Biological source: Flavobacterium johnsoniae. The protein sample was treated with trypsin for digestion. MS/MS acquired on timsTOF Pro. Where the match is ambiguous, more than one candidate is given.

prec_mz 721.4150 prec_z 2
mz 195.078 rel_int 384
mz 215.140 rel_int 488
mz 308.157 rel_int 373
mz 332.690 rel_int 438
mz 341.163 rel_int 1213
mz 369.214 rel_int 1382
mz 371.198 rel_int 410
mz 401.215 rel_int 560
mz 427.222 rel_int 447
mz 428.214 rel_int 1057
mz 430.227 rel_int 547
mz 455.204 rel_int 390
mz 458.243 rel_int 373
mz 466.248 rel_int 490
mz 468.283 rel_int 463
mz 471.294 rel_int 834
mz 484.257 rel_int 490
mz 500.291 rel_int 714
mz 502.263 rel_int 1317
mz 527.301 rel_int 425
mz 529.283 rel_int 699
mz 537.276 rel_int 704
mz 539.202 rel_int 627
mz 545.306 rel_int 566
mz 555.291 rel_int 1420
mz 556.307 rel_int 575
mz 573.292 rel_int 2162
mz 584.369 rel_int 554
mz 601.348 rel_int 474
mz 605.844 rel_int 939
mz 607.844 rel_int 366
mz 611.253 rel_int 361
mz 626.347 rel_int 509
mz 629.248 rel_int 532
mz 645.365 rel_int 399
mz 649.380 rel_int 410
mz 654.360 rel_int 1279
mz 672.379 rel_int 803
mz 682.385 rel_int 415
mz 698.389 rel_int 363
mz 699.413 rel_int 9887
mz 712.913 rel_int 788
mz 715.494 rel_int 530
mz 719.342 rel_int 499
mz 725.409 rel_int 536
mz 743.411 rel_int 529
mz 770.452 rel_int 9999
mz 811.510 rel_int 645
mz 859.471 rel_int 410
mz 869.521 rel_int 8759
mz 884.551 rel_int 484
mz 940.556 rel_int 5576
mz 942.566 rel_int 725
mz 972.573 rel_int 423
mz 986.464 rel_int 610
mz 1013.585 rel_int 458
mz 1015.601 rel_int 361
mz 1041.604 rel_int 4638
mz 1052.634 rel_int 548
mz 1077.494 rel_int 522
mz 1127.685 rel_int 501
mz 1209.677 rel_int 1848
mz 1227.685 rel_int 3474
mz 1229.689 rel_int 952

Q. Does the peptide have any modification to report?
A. No modifications to list.

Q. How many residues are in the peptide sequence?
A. Number of residues: 13.

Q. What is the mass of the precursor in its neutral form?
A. Take the m/z, subtract 1.00728, multiply what remains by 2, and you get 1440.815 Da.

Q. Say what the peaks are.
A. 699.413 = y6; 770.452 = y7; 869.521 = y8; 940.556 = y9; 1041.604 = y10; 1227.685 = y11; 215.140 = b2; 401.215 = b3; 502.263 = b4; 573.292 = b5; 672.379 = b6; 743.411 = b7; 1052.634 = b10; 682.385 = y6-17; 1209.677 = y11-18; 605.844 = y11-17(2+); 484.257 = b4-18; 555.291 = b5-18; 654.360 = b6-18; 725.409 = b7-18; 545.306 = a5; 458.243 = int(WTAV)

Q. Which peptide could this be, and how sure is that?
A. TLWTAVAPLVQSR - 99%

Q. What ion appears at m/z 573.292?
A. The peak at m/z 573.292 is assigned to b5, which represents the first 5 residues (TLWTA), charge 1+.

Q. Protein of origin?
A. Cyclic-AMP phosphodiesterase (Fjoh_1224, A5FKL1), residues 217 to 229.

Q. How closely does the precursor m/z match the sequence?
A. m/z calculated: 721.4117. Resulting error: +4.5 ppm.

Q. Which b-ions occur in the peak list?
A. b2, b3, b4, b5, b6, b7 and b10.